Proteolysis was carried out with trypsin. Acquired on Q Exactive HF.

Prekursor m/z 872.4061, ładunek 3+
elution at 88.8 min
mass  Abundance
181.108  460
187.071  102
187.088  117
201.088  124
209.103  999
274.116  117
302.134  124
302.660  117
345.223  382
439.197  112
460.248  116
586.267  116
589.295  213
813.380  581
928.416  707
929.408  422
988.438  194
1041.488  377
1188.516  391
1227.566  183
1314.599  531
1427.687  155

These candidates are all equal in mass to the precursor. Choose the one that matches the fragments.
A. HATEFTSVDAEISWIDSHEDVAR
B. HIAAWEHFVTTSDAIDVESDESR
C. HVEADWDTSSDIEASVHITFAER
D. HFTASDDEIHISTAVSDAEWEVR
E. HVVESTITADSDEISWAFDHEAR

Option: A; peptide: HATEFTSVDAEISWIDSHEDVAR.

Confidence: 0.99
Ion assignments: b2 209.103, y8 928.416, y7 813.380, y11 1314.599, a2 181.108, b11 1188.516, y3 345.223, y9 1041.488, y5 589.295, b9 988.438, y10 1227.566, y12 1427.687, int. AE 201.088, int. ATE 302.134, int. SW 274.116, b5 586.267, y4 460.248, b4 439.197, int. DA 187.071